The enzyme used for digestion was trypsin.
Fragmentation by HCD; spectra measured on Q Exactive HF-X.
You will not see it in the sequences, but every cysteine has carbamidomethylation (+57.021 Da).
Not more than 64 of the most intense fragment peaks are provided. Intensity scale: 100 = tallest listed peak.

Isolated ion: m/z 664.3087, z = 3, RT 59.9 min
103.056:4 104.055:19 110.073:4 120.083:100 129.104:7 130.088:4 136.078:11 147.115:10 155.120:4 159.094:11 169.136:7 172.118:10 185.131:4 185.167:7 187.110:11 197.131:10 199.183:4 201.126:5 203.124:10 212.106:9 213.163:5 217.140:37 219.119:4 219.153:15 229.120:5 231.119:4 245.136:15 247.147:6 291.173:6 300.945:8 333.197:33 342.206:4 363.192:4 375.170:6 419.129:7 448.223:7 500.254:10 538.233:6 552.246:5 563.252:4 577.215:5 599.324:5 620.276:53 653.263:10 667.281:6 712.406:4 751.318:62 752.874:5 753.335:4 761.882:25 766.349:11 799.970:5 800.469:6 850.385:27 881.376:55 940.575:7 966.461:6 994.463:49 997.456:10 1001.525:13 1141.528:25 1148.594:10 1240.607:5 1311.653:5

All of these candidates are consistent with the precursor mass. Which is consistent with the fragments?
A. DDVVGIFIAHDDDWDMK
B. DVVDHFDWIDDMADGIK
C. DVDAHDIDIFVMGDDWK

C, peptide DVDAHDIDIFVMGDDWK.

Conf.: 0.99
Fragment ions:
M immonium: 104.055
H immonium: 110.073
F immonium: 120.083
y1-H2O: 129.104
y1-NH3: 130.088
y1: 147.115
W immonium: 159.094
a2: 187.110
int(DI-CO): 201.126
int(VM-CO): 203.124
int(FV-CO): 219.153
int(DI): 229.120
int(VM): 231.119
int(FV): 247.147
y2: 333.197
int(IDI): 342.206
int(MGDD): 419.129
y3: 448.223
b5: 538.233
y4: 563.252
y5: 620.276
b6: 653.263
y6: 751.318
b7: 766.349
y7: 850.385
b8: 881.376
a9: 966.461
b9: 994.463
y8: 997.456
b10: 1141.528
b11: 1240.607